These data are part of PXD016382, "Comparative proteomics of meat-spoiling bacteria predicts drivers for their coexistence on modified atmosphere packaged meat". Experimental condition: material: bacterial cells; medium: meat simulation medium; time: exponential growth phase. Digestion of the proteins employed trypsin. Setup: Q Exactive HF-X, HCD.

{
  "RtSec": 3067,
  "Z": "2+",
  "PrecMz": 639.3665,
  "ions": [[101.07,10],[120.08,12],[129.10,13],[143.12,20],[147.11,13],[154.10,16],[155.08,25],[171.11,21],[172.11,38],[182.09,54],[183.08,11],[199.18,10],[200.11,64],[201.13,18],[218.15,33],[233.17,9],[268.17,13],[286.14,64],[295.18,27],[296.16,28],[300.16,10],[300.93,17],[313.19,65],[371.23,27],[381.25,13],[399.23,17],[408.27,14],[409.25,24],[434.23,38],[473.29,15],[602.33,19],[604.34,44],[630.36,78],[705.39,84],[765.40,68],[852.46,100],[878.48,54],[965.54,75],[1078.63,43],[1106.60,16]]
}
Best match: QAILFTGISEAK
How sure: 0.99
Runners-up: none in contention
Modifications: none; Elemental formula: C58H96N14O18; Calculated monoisotopic mass: 1276.7027 Da; Precursor error: +12.3 ppm; Backbone bonds with an ion: 8 of 11; Neutral mass: 1276.718 Da; Order not fixed by the main ion series: Q1-A2, G7-I8, S9-E10
Ion assignments:
- y8, 852.46
- y7, 705.39
- parent-H2O++, 630.36
- y9, 965.54
- b3, 313.19
- b2, 200.11
- b2-H2O, 182.09
- y6, 604.34
- y10, 1078.63
- y4, 434.23
- a2, 172.11
- y2, 218.15
- b3-NH3, 296.16
- b3-H2O, 295.18
- b4-NH3, 409.25
- y2-NH3, 201.13
- b4-H2O, 408.27
- y1, 147.11
- y1-H2O, 129.10
- immonium F, 120.08
- b2-NH3, 183.08
- a1, 101.07
Likely co-fragmented peptide: VADIIYEIQGR (2+), giving b2 171.11, b3 286.14, b4 399.23, y4 473.29, y5 602.33, y6 765.40, y7 878.48, y9 1106.60